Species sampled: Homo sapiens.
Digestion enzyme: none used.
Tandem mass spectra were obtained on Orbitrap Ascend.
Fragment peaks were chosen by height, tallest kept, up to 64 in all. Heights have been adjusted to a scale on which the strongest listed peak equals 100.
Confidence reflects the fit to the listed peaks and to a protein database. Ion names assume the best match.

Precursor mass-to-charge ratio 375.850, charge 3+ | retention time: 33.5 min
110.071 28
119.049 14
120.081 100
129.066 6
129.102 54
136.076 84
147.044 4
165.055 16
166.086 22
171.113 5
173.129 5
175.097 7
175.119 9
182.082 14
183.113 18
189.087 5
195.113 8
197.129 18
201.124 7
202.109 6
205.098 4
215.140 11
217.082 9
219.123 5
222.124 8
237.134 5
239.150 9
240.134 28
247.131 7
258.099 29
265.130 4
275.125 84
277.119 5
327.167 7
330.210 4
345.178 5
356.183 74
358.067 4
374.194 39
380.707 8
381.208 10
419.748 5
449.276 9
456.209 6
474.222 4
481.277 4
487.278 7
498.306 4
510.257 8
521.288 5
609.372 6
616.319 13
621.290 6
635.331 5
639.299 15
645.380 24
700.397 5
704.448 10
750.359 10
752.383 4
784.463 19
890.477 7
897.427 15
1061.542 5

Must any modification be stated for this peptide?
No reportable modification.

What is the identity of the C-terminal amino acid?
It is arginine (R).

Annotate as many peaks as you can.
{"y1": 175.12, "y4": 521.29, "y5": 635.33, "y6": 750.36, "y7": 897.43, "a2": 201.12, "imm F": 120.08}

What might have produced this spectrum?
EVFDNSMKR (confidence 0.99)
Likely also present: HHVLEKSEF, 3+, precursor 375.86. Ions: y1 166.09, b2 275.13, b3 374.19, b4 487.28, y4 510.26, b5 616.32, y5 639.30, y6 752.38